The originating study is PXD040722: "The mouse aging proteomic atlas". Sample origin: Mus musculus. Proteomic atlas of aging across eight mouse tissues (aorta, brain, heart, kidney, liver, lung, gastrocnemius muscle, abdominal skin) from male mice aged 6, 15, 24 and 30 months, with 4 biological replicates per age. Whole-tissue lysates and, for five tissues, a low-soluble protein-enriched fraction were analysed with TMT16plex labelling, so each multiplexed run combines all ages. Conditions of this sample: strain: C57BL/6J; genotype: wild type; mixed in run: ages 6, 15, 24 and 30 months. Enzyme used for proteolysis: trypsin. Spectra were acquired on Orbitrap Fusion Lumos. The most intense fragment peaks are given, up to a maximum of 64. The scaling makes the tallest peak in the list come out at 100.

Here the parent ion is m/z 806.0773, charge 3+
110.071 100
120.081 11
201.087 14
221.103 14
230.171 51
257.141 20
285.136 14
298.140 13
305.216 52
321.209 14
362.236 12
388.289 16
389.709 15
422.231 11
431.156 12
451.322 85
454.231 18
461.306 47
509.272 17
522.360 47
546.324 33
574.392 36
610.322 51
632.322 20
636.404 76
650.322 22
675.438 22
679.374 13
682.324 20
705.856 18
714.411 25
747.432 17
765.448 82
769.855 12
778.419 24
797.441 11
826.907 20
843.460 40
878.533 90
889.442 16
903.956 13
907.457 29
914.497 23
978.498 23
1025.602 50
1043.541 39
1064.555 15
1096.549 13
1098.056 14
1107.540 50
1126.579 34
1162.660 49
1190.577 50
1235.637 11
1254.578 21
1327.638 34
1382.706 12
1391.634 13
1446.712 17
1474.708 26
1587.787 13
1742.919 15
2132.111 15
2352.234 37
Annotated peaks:
mz,ion
451.32,y1 +K[TMTpro]
522.36,y2 +A
636.40,y3 +N
765.45,y4 +E
878.53,y5 +L
1025.60,y6 +F
1162.66,y7 +H
903.96,y13^2
362.24,b1 +[TMTpro]-G
509.27,b2 +M[Oxidation]
610.32,b3 +T
778.42,b5 +PA
907.46,b6 +E
978.50,b7 +A
1107.54,b8 +E
1254.58,b9 +M[Oxidation]
1391.63,b10 +H
769.86,b11^2 +F
747.43,y4-H2O
1742.92,y13-CH4SO
546.32,b3-CH4SO
714.41,b5-CH4SO
843.46,b6-CH4SO
889.44,b6-H2O
914.50,b7-CH4SO
1043.54,b8-CH4SO
1190.58,b9-CH4SO
1327.64,b10-CH4SO
1474.71,b11-CH4SO
1587.79,b12-CH4SO
201.09,int. AE
257.14,int. HF-CO
285.14,int. HF
298.14,int. PAE
110.07,immonium H
120.08,immonium F
305.22,cleaved tag
Top candidate: [TMTpro]-GM[Oxidation]TPAEAEM[Oxidation]HFLENAK[TMTpro] [99%]
Formula: C92[13C]14H168N22[15N]4O33S2 | Calculated monoisotopic mass: 2415.2060 Da | Bond coverage: 14 of 15 | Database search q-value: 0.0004 | Measured neutral mass: 2415.210 Da | Stretches of unproven order: P4-A5